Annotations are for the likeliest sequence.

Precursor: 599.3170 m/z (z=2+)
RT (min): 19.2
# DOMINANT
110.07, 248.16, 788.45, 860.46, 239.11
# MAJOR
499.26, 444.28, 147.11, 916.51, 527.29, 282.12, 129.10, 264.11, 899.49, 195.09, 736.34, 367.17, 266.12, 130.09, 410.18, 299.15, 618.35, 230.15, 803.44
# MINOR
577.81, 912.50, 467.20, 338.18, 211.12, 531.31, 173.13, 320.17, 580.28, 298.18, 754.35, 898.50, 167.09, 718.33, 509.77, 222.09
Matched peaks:
- imm(H), 110.07
- y1-H2O, 129.10
- y1-NH3, 130.09
- y1, 147.11
- y2-H2O, 230.15
- y2, 248.16
- b2-H2O, 264.11
- internal HQ, 266.12
- b2, 282.12
- internal PVT, 298.18
- b3, 410.18
- y4, 444.28
- b4, 467.20
- y10²⁺, 527.29
- y5, 531.31
- b5, 580.28
- y6, 618.35
- b7-H2O, 736.34
- b7, 754.35
- y8, 788.45
- y9-H2O, 898.50
- y9-NH3, 899.49
- y9, 916.51
Best candidate: [+43.0058]-THQGLSSPVTK, 99%
Mods: carbamylation on the N-terminus; Elemental formula: C50H84N16O18; Calculated monoisotopic mass: 1196.6150 Da; Bonds covered: 9 of 10; Measured neutral mass: 1196.619 Da

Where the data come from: The origin of the sample is Homo sapiens. The sample: clinical group: histologically normal; time: adult; material: lung; extract: basic reversed-phase peptide fractionation; method: basic reversed-phase fractionation, LTQ Orbitrap Velos; fraction: 18. Fragmentation was done with HCD.